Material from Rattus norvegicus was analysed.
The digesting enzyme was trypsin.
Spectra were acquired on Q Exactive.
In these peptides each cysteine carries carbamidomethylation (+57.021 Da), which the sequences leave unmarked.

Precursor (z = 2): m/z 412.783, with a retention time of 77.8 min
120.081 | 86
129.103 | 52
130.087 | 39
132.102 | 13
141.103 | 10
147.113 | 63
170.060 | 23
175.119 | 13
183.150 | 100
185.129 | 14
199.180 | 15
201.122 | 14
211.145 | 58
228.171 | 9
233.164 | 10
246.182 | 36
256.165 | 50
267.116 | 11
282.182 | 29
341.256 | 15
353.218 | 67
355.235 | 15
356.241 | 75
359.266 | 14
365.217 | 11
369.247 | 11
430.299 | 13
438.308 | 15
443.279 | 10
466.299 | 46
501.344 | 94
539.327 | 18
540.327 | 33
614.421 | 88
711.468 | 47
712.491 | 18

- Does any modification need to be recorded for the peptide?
  No modification to report.

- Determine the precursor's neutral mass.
  The m/z less the proton mass (1.00728), all multiplied by 2, is 823.551 Da.

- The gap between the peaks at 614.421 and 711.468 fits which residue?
  Taking the difference yields 97.047, in agreement with proline (P), residue mass 97.053.

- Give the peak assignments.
  y1 +K at 147.113, y2 +V at 246.182, y3 +I at 359.266, y4 +A at 430.299, y5 +A at 501.344, y6 +L at 614.421, y7 +P at 711.468, y7++ at 356.241, b2 +LP at 211.145, b5 +LAA at 466.299, y1-H2O at 129.103, y1-NH3 at 130.087, y2-H2O at 228.171, y3-H2O at 341.256, a2 at 183.150, a5 at 438.308, int(LA) at 185.129, int(LAA) at 256.165, int(PLA) at 282.182, int(PLAA) at 353.218, int(AAIV) at 355.235, int(LAAI) at 369.247

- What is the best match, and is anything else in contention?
  1) LPLAAIVK (near certain)

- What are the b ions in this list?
  b2 and b5.

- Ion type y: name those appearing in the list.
  y1, y2, y3, y4, y5, y6 and y7.